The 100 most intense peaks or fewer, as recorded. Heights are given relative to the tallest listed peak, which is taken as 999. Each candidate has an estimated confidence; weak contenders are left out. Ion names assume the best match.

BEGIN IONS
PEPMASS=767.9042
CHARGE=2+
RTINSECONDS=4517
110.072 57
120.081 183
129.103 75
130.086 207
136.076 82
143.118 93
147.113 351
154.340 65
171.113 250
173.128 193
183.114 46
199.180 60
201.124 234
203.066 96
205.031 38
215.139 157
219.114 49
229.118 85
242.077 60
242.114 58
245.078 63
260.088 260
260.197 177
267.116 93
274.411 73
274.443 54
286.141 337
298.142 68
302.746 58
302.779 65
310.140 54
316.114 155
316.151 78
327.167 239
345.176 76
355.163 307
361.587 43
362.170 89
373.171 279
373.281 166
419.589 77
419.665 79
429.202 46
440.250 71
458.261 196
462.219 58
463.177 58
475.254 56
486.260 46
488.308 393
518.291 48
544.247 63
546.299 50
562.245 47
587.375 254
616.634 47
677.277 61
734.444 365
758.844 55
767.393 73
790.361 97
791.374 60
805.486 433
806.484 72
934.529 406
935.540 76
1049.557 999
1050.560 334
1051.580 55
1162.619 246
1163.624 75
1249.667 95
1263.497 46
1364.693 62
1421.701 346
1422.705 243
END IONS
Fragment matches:
  147.113 y1+
  260.197 y2+
  373.281 y3+
  488.308 y4+
  587.375 y5+
  734.444 y6+
  805.486 y7+
  934.529 y8+
  1049.557 y9+
  1249.667 y11+
  1364.693 y12+
  1421.701 y13+
  171.113 b2+
  286.141 b3+
  373.171 b4+
  486.260 b5+
  129.103 y1-H2O+
  130.086 y1-NH3+
  355.163 b4-H2O+
  143.118 a2+
  345.176 a4+
  458.261 a5+
  173.128 internal-SL-CO
  183.114 internal-SL-H2O
  201.124 internal-SL
  203.066 internal-DS
  219.114 internal-AF
  229.118 internal-LD
  242.077 internal-GDS-H2O
  245.078 internal-DE
  260.088 internal-GDS
  298.142 internal-DSL-H2O
  316.114 internal-DEA
  316.151 internal-DSL
  362.170 internal-FVD
  475.254 internal-FVDL
  120.081 Imm-F
  806.484 y7+ isotope
  935.540 y8+ isotope
  1050.560 y9+ isotope
  1422.705 y13+ isotope
Putative peptide: IGDSLDEAFVDLIK
Confidence: almost certain
Modifications: none; Calculated mass: 1533.7926 Da; Precursor error: +0.8 ppm; Bond coverage: 13 of 13; From protein: Tropomyosin-1, isoforms 33/34 (Tm1, P49455); Protein positions: 270-283; Precursor neutral mass: 1533.794 Da; Peptide ends: one end was not made by the enzyme; Order not shown by the fragments: none

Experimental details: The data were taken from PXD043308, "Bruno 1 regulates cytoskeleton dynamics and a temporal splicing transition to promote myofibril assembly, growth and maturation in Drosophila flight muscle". The material is from Drosophila melanogaster. Sample conditions: material: flight muscle. The peptides result from digestion with trypsin. Spectra were recorded on Q Exactive HF using HCD fragmentation.